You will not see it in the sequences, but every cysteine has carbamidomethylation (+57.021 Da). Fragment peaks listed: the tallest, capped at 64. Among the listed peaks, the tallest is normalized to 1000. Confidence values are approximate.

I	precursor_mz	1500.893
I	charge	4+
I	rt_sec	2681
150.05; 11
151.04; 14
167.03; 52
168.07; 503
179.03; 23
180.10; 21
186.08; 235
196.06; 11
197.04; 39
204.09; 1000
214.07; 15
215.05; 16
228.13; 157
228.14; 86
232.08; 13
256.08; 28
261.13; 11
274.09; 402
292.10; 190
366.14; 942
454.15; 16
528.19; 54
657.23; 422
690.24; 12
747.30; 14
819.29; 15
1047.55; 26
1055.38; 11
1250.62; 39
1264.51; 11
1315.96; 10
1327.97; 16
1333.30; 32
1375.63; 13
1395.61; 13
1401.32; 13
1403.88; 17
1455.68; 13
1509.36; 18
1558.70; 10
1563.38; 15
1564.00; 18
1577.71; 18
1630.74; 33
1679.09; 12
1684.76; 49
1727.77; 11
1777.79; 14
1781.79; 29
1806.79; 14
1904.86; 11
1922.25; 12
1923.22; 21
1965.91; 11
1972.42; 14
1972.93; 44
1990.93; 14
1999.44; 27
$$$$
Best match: unidentified
Observed mass: 5999.543 Da

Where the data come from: Recorded for this sample: material: serum. Enzymatic digestion was performed using trypsin. Dissociation method: HCD.